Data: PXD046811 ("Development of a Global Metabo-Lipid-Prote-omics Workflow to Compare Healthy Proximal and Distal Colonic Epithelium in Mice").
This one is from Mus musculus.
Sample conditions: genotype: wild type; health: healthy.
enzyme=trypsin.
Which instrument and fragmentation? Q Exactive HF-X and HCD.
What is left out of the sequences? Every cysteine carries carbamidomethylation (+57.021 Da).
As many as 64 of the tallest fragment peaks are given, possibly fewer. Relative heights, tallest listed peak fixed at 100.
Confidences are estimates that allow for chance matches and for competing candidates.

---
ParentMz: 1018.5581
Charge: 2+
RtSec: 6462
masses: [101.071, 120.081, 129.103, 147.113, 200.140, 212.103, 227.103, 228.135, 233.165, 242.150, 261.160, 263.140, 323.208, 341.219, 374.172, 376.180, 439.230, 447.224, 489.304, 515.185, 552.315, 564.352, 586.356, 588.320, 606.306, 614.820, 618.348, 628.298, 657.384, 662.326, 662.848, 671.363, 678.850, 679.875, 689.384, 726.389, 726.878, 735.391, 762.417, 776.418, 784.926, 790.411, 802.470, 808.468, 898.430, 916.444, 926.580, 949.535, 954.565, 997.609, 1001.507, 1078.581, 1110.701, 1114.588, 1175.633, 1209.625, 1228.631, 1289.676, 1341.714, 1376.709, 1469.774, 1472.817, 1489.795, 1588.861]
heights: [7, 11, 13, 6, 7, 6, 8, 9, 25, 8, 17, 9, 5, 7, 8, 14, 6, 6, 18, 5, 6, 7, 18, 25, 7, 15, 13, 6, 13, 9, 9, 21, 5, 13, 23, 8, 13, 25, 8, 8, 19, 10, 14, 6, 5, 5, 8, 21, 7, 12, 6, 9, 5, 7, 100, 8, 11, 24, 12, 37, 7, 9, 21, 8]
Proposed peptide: VYLEGSNYIAGVIAPLTQK
Chance of being right: 0.90
Other candidates: none
Precursor mass error: +1.3 ppm | Intensity explained: 12% | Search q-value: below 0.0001 | Source protein: Epiplakin (Eppk1, Q8R0W0) | Position in protein: 1899-1917 | Protein's organism: Mus musculus | Observed mass: 2035.102 Da
Assignments: 101.071 is imm. Q | 129.103 is y1-H2O | 147.113 is y1 | 263.140 is b2 | 489.304 is y4 | 586.356 is y5 | 926.580 is y9 | 997.609 is y10 | 1110.701 is y11